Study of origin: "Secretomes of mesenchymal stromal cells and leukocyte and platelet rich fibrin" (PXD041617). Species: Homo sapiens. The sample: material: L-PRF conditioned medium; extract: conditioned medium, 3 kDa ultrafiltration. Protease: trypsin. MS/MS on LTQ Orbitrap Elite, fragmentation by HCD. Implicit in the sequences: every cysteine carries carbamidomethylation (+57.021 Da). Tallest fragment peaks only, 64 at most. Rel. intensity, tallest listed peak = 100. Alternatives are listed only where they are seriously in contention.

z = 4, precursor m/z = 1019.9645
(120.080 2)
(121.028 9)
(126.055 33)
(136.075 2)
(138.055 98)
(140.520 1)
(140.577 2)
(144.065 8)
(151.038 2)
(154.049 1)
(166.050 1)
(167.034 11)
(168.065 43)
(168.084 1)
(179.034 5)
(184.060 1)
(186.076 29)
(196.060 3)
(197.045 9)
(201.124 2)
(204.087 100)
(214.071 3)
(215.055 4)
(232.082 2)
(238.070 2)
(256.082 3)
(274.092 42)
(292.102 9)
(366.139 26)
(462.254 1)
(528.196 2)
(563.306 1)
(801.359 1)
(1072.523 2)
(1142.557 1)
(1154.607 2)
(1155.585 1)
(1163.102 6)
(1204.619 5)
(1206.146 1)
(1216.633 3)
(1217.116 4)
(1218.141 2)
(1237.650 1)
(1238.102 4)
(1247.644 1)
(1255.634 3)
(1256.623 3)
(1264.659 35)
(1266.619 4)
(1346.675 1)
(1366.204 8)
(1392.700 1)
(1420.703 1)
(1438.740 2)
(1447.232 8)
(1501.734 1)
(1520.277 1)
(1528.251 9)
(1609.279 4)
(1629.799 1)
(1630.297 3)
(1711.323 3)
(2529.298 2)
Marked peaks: no assignments
Peptide candidates: no peptide assigned